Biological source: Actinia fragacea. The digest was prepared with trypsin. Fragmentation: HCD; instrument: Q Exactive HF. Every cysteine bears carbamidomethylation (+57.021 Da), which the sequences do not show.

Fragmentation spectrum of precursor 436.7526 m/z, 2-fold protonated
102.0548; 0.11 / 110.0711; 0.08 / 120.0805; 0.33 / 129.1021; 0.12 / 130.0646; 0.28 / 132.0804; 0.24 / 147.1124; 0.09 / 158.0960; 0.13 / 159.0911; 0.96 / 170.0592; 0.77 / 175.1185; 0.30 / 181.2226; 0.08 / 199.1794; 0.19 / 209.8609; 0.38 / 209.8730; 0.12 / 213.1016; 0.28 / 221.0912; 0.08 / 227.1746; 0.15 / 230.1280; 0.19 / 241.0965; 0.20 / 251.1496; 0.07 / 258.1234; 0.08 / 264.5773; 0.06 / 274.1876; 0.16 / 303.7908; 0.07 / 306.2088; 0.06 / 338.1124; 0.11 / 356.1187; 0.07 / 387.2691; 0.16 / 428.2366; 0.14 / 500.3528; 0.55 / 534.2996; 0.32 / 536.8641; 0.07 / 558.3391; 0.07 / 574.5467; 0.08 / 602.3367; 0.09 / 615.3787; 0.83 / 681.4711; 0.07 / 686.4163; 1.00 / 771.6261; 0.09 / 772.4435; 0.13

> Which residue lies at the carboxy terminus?
Residue: arginine (R).

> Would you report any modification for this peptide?
No, none.

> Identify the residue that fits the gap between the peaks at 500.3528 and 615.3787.
That is a gap of 115.0259, so it matches aspartate (D) (residue mass 115.0269).

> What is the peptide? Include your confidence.
WADLLVR
Confidence in the match: confident

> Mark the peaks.
y6 686.42; immonium W 159.09; y5 615.38; y4 500.35; y1 175.12; a2 230.13; int. LL-CO 199.18; y3 387.27; y2 274.19; int. LL 227.17; prec-NH3 2+ 428.24; b2 258.12

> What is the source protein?
Ras GTPase-activating protein-binding protein 1-like (LOC116297612, A0A6P8I1S4, Actinia tenebrosa), residues 296 to 302.

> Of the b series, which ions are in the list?
b2.